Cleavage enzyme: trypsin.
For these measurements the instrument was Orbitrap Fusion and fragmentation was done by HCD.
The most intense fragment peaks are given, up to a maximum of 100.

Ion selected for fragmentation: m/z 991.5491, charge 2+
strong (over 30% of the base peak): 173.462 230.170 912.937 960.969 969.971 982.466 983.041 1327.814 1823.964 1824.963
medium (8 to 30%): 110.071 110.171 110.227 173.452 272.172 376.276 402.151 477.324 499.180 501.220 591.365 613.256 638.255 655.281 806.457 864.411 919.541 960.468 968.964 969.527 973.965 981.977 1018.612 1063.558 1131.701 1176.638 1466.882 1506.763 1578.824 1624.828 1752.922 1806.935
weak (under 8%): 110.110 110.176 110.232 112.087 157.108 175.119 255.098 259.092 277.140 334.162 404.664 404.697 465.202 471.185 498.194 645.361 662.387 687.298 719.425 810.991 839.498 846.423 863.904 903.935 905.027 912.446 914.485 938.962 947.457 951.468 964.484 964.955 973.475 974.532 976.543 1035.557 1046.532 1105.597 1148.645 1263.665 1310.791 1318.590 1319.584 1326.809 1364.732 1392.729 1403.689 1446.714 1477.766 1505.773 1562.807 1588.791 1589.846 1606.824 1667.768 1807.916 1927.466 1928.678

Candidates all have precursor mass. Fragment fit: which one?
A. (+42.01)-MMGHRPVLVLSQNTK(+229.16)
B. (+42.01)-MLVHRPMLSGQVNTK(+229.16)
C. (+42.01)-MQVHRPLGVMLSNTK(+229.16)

A
Matched fragment ions of the b and y series: 20 for A, 6 for B and 6 for C.

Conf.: very strong
Ion assignments: {"y(10)": 1327.814, "precursor-NH3^2": 983.041, "whole tag": 230.170, "b(5)": 655.281, "b(5)-NH3": 638.255, "y(1)": 376.276, "y(6)": 919.541, "y(5)": 806.457, "y(3)": 591.365, "y(7)": 1018.612, "y(8)": 1131.701, "y(2)": 477.324, "b(9)": 1063.558, "b(4)": 499.180, "b(10)": 1176.638, "immonium H": 110.071, "a(14)": 1578.824, "y(11)-NH3": 1466.882, "y(4)": 719.425, "y(12)^2": 810.991, "a(9)": 1035.557, "y(13)^2": 839.498, "a(4)": 471.185, "b(14)": 1606.824, "b(13)": 1505.773, "y(10)-NH3": 1310.791, "b(8)-NH3": 947.457, "b(11)": 1263.665, "y(14)^2": 905.027, "b(9)-NH3": 1046.532, "b(8)": 964.484, "a(10)": 1148.645, "immonium R-NH3": 112.087}